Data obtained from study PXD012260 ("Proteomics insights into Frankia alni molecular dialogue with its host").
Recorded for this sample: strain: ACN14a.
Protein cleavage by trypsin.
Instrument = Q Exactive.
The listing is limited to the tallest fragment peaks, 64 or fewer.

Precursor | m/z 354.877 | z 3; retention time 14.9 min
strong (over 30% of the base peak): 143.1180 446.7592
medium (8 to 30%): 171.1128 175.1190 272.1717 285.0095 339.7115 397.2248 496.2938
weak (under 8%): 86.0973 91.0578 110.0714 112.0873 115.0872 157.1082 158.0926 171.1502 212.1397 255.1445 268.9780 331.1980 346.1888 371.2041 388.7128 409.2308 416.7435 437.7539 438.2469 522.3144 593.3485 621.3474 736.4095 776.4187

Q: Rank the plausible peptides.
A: AVVDRLHPR [99%]

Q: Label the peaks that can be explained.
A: 175.1190 is y1+ | 272.1717 is y2+ | 409.2308 is y3+ | 522.3144 is y4+ | 339.7115 is y5++ | 397.2248 is y6++ | 446.7592 is y7++ | 496.2938 is y8++ | 171.1128 is b2+ | 157.1082 is y1-H2O+ | 158.0926 is y1-NH3+ | 255.1445 is y2-NH3+ | 331.1980 is y5-NH3++ | 776.4187 is y6-NH3+ | 388.7128 is y6-NH3++ | 437.7539 is y7-H2O++ | 438.2469 is y7-NH3++ | 143.1180 is a2+ | 371.2041 is int(VDR) | 86.0973 is Imm-L/I | 110.0714 is Imm-H | 112.0873 is Imm-R-NH3

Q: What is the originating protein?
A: Geranylgeranyl pyrophosphate synthetase (GGPP synthetase) (GGPPSASE) (Geranylgeranyl diphosphate synthase) (fppS, Q0RQT4), residues 22 to 30.

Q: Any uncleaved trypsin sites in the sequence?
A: The missed-cleavage count is 1, with no cut after R5.

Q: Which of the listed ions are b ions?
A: b2.

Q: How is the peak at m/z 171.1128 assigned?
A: Peak at m/z 171.1128, assigned b2+: the first 2 residues (AV), charge 1+.